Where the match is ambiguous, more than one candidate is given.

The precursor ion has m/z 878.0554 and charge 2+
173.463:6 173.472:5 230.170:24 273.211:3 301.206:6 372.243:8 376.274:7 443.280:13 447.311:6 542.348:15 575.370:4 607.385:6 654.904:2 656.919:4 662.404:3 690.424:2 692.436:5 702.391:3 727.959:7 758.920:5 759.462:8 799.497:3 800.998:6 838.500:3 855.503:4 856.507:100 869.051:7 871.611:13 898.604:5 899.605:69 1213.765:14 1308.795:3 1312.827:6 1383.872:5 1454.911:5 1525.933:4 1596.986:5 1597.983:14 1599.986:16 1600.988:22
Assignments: 856.507 -> y6+, 899.605 -> b5+, 230.170 -> tag ion, 542.348 -> b4+, 1213.765 -> y7+, 443.280 -> b3+, 871.611 -> a5+, 372.243 -> b2+, 376.274 -> y1+, 727.959 -> y10++, 869.051 -> precursor-H2O++, 447.311 -> y2+, 1312.827 -> y8+, 301.206 -> b1+, 607.385 -> y7++, 1454.911 -> y10+, 1383.872 -> y9+, 692.436 -> y9++, 656.919 -> y8++, 575.370 -> y3+, 1308.795 -> b9+, 273.211 -> a1+, 662.404 -> y4+, 838.500 -> y6-H2O+, 690.424 -> b10++, 654.904 -> b9++
Candidate sequences:
* [TMT6plex]-AAAVK[TMT6plex]PPSQAK[TMT6plex], 99%
Precursor mass error: -3.4 ppm; Cleavages seen: 9 of 10; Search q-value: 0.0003; Source protein: Putative curved DNA-binding protein (CTHT_0023380, G0S4S7); Protein's organism: Chaetomium thermophilum

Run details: The material is from Thermochaetoides thermophila. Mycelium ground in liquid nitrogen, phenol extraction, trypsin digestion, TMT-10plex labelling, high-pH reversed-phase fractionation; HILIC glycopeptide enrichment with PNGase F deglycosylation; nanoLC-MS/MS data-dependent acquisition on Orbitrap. Digestion of the proteins employed trypsin. Instrument = Q Exactive Plus; fragmentation = HCD.